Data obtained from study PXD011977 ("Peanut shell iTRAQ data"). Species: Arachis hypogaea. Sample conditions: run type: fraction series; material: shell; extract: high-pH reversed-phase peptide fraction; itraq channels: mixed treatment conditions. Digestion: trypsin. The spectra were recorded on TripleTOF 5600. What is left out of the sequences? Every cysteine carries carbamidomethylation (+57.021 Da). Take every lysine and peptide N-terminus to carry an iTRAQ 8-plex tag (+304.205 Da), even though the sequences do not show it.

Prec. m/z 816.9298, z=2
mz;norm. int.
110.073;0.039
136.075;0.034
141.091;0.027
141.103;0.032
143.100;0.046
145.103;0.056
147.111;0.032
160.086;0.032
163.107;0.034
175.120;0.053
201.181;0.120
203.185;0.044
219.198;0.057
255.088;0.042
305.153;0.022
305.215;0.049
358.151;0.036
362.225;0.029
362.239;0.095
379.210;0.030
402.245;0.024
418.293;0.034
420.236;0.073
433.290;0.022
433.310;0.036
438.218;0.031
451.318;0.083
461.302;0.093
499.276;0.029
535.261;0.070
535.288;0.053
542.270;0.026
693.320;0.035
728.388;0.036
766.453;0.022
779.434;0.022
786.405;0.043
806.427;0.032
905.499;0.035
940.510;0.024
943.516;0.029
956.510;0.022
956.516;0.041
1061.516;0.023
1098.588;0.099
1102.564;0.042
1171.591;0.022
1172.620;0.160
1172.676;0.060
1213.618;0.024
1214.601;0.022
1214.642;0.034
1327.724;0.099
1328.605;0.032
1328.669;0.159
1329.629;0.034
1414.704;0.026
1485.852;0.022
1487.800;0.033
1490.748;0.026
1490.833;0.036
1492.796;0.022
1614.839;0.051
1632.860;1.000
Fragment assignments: 175.120 -> y1 +R, 379.210 -> y3 +GF, 940.510 -> y8, 1098.588 -> y10 +GT, 1213.618 -> y11 +D, 420.236 -> b1 +D, 535.261 -> b2 +D, 806.427 -> b5 +GTL, 905.499 -> b6 +V, 136.075 -> imm(Y), 305.215 -> cleaved tag
Putative IDs:
#1 DDGTLVSYVGFR: highly likely, 90%
Chemical formula: C66[13C]7H113N18[15N]O23
Error: -0.7 ppm
Share of listed intensity explained: 14%
Bond coverage: 7 of 11
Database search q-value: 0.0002
Neutral mass: 1631.845 Da
Order not shown by the fragments: G3-T4, S7-V9, G10-F11